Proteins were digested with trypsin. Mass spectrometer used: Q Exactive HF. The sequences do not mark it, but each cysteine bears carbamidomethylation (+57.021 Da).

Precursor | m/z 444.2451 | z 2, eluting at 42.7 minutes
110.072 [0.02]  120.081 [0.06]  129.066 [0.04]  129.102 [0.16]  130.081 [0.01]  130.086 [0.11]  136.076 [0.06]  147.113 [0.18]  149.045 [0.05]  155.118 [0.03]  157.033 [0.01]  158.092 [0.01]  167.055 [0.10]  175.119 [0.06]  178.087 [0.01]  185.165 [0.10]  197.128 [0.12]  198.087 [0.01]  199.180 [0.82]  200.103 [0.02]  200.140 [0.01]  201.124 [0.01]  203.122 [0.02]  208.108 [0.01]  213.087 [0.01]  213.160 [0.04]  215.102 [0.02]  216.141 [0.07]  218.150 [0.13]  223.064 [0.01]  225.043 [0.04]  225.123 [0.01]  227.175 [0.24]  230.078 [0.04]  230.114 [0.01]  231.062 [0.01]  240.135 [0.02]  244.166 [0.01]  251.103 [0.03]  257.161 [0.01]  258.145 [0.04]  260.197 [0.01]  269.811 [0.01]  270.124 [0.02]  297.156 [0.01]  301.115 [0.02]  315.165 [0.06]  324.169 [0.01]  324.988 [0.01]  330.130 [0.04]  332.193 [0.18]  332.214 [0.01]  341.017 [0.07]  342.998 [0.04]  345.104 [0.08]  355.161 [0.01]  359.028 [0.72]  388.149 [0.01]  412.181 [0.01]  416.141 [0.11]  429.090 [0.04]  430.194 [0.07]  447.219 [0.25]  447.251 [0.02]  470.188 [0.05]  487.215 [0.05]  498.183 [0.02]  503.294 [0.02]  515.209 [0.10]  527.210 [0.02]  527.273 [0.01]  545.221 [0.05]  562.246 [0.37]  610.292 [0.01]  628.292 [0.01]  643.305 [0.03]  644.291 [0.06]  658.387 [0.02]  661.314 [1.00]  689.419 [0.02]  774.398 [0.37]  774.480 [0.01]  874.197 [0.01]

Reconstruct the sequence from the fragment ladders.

The 2+ precursor at m/z 444.2451 corresponds to a neutral mass of 886.476 Da.

y series, read from the C-terminus, starting from water plus a proton (19.018):
y1 147.113: +128.095 = K
y2 218.150: +71.037 = A
y3 332.193: +114.043 = N
y4 447.219: +115.026 = D
y5 562.246: +115.027 = D
y6 661.314: +99.068 = V
y7 774.398: +113.084 = L/I
From the final y ion to the whole peptide (MH+): 113.08 = L/I

With a calculated mass of 886.476 Da, ILVDDNAK is the matched peptide. Telling L from I takes more than these masses.

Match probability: 99%
Peak assignments:
ion	m/z
y6	661.31
a2	199.18
y7	774.40
y5	562.25
y4	447.22
b2	227.18
y3	332.19
y1	147.11
y1-18	129.10
y2	218.15
y1-17	130.09
int. DDNA	416.14
int. LV-28	185.17
int. DDN	345.10
y4-17	430.19
y3-17	315.17
y6-17	644.29
y5-17	545.22
int. LV	213.16
int. DN	230.08
int. VDD	330.13
y6-18	643.31
int. VD	215.10
int. DNA	301.12
y2-17	201.12
y2-18	200.14
int. DD	231.06